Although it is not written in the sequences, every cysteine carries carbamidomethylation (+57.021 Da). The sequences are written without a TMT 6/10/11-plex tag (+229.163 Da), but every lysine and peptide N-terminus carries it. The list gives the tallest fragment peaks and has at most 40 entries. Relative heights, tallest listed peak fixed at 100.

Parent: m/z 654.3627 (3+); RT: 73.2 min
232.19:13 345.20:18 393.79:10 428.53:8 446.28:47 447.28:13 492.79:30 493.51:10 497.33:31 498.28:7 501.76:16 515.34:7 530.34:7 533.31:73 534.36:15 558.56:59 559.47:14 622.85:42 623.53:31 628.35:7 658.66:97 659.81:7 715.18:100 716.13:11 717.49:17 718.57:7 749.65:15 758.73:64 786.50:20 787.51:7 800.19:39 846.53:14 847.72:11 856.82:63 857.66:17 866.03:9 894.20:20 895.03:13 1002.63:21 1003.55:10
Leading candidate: TDIVQSELEALSTIGR, probability 99%
Modifications: only the fixed ones
Precursor mass error: -0.9 ppm
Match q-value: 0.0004
Source protein: Calmodulin (PECAL_4P27440, A0A8J2SQT3)
Species: Pelagomonas calceolata
Neutral mass: 1960.066 Da
Residues whose order the peaks leave open: T1-Q5, S6-E7, S12-T13
Fragment assignments: b11(2+) 715.18 | b10(2+) 658.66 | y5 533.31 | y14(2+) or b12(2+) 758.73 | b8(2+) 558.56 | y4 or b2 446.28 | b9(2+) 622.85 | b13-H2O(2+) 800.19 | b7 1002.63 | b5 786.50 | b15(2+) 894.20 | y3 345.20 | y7 717.49 | y5 M+1 534.36 | b12-H2O(2+) or y14-H2O(2+) 749.65 | y8 846.53 | y2 232.19 | b5(2+) 393.79 | b7 M+1 1003.55 | b5 M+1 787.51 | y7 M+1 718.57 | y5-H2O 515.34 | y6-H2O 628.35

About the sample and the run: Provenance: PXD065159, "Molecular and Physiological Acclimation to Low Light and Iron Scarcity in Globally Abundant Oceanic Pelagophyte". Origin (species): Pelagomonas calceolata. For digestion, trypsin was used. Spectra from LTQ Orbitrap Velos, fragmentation method CID. Fragment m/z values are accurate only to about 0.5.